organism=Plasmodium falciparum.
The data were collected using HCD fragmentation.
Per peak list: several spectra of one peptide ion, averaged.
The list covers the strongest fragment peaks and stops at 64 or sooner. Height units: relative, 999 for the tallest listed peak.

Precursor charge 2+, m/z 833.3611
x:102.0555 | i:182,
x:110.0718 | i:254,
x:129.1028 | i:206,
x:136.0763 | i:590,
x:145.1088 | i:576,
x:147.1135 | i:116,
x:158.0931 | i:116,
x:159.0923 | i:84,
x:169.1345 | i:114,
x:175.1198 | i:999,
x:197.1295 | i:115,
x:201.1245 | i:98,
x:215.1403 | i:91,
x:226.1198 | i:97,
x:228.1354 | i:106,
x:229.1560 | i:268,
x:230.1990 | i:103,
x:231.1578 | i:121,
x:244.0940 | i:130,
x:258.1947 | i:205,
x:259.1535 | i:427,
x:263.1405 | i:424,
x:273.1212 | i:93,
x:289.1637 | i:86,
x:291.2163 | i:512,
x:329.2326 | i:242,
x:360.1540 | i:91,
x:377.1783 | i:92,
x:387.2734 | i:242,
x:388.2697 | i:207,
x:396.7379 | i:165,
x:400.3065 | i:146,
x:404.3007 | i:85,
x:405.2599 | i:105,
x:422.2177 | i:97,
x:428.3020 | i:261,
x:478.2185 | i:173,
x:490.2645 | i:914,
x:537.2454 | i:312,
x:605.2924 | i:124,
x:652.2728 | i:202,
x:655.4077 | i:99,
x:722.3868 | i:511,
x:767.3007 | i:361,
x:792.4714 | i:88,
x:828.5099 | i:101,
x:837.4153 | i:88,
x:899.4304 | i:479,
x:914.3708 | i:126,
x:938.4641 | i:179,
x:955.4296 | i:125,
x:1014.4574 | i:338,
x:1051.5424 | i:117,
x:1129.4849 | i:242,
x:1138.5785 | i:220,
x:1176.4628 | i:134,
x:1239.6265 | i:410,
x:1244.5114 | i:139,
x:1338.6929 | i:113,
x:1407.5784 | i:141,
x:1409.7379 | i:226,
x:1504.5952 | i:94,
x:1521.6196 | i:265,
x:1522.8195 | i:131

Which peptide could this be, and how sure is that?
[iTRAQ4plex]-NYDDDFFDLSDR
P(correct): 99%

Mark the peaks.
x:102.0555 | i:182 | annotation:n/a,
x:110.0718 | i:254 | annotation:n/a,
x:129.1028 | i:206 | annotation:n/a,
x:136.0763 | i:590 | annotation:immonium Y,
x:145.1088 | i:576 | annotation:intact tag,
x:147.1135 | i:116 | annotation:n/a,
x:158.0931 | i:116 | annotation:y(1)-NH3,
x:159.0923 | i:84 | annotation:n/a,
x:169.1345 | i:114 | annotation:n/a,
x:175.1198 | i:999 | annotation:y(1),
x:197.1295 | i:115 | annotation:n/a,
x:201.1245 | i:98 | annotation:internal LS,
x:215.1403 | i:91 | annotation:n/a,
x:226.1198 | i:97 | annotation:n/a,
x:228.1354 | i:106 | annotation:n/a,
x:229.1560 | i:268 | annotation:n/a,
x:230.1990 | i:103 | annotation:n/a,
x:231.1578 | i:121 | annotation:a(1),
x:244.0940 | i:130 | annotation:n/a,
x:258.1947 | i:205 | annotation:n/a,
x:259.1535 | i:427 | annotation:b(1),
x:263.1405 | i:424 | annotation:n/a,
x:273.1212 | i:93 | annotation:y(2)-NH3,
x:289.1637 | i:86 | annotation:n/a,
x:291.2163 | i:512 | annotation:n/a,
x:329.2326 | i:242 | annotation:n/a,
x:360.1540 | i:91 | annotation:y(3)-NH3,
x:377.1783 | i:92 | annotation:y(3),
x:387.2734 | i:242 | annotation:n/a,
x:388.2697 | i:207 | annotation:n/a,
x:396.7379 | i:165 | annotation:n/a,
x:400.3065 | i:146 | annotation:n/a,
x:404.3007 | i:85 | annotation:n/a,
x:405.2599 | i:105 | annotation:n/a,
x:422.2177 | i:97 | annotation:b(2),
x:428.3020 | i:261 | annotation:n/a,
x:478.2185 | i:173 | annotation:n/a,
x:490.2645 | i:914 | annotation:y(4),
x:537.2454 | i:312 | annotation:b(3),
x:605.2924 | i:124 | annotation:y(5),
x:652.2728 | i:202 | annotation:b(4),
x:655.4077 | i:99 | annotation:n/a,
x:722.3868 | i:511 | annotation:n/a,
x:767.3007 | i:361 | annotation:b(5),
x:792.4714 | i:88 | annotation:n/a,
x:828.5099 | i:101 | annotation:n/a,
x:837.4153 | i:88 | annotation:n/a,
x:899.4304 | i:479 | annotation:y(7),
x:914.3708 | i:126 | annotation:b(6),
x:938.4641 | i:179 | annotation:n/a,
x:955.4296 | i:125 | annotation:n/a,
x:1014.4574 | i:338 | annotation:y(8),
x:1051.5424 | i:117 | annotation:n/a,
x:1129.4849 | i:242 | annotation:y(9),
x:1138.5785 | i:220 | annotation:n/a,
x:1176.4628 | i:134 | annotation:b(8),
x:1239.6265 | i:410 | annotation:n/a,
x:1244.5114 | i:139 | annotation:y(10),
x:1338.6929 | i:113 | annotation:n/a,
x:1407.5784 | i:141 | annotation:y(11),
x:1409.7379 | i:226 | annotation:n/a,
x:1504.5952 | i:94 | annotation:n/a,
x:1521.6196 | i:265 | annotation:n/a,
x:1522.8195 | i:131 | annotation:n/a

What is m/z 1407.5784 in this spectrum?
m/z 1407.5784 is y(11): the last 11 residues (YDDDFFDLSDR), charge 1+.